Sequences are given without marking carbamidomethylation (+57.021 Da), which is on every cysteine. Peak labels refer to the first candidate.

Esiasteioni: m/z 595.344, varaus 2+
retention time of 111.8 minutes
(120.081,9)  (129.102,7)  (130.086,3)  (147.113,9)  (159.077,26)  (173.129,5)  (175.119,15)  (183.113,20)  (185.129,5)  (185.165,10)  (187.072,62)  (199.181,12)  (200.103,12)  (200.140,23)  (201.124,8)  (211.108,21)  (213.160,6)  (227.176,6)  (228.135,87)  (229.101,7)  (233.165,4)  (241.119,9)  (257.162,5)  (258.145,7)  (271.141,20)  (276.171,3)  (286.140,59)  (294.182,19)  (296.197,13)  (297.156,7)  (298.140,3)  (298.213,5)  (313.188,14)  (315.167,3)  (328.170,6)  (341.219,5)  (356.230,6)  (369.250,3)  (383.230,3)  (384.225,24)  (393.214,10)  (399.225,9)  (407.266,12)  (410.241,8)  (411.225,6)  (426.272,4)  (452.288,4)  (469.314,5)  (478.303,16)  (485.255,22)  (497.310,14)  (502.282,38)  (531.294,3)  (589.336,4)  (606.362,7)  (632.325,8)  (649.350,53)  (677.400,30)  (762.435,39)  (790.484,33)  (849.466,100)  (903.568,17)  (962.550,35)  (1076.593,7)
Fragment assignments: y1 = 175.119, y4 = 502.282, y5 = 649.350, y6 = 762.435, y7 = 849.466, y8 = 962.550, y9 = 1076.593, b2 = 228.135, b3 = 341.219, y2-NH3 = 257.162, y4-NH3 = 485.255, y5-NH3 = 632.325, b2-NH3 = 211.108, b4-H2O = 410.241, b4-NH3 = 411.225, a2 = 200.140, IS-CO internal = 173.129, IS-H2O internal = 183.113, IS internal = 201.124, PM internal = 229.101, NIS-H2O internal = 297.156, NIS internal = 315.167, PMV internal = 328.170, imm F = 120.081
Potential peptides: {"LNISIFPMVR": 0.99}
Chemical formula: C55H92N14O13S; Bond coverage: 7 of 9; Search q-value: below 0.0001; From protein: PF03932 family protein CutC (cutC, D5RD77); Position in protein: 49-58; Organism: Fusobacterium nucleatum; Precursor neutral mass: 1188.673 Da; Stretches of unproven order: P7-V9
Probably co-isolated: DAVIIAQALFK [z=2] - y1 = 147.113, b2 = 187.072, b3 = 286.140, y2 = 294.182, b4 = 399.225, y3 = 407.266, y4 = 478.303, y5 = 606.362, y6 = 677.400, y7 = 790.484, y8 = 903.568

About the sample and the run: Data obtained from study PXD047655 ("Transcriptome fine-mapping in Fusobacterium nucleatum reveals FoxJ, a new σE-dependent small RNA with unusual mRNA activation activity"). Taxon: Fusobacterium nucleatum subsp. nucleatum ATCC 23726. The digesting enzyme was trypsin. Setup: Orbitrap Fusion, HCD.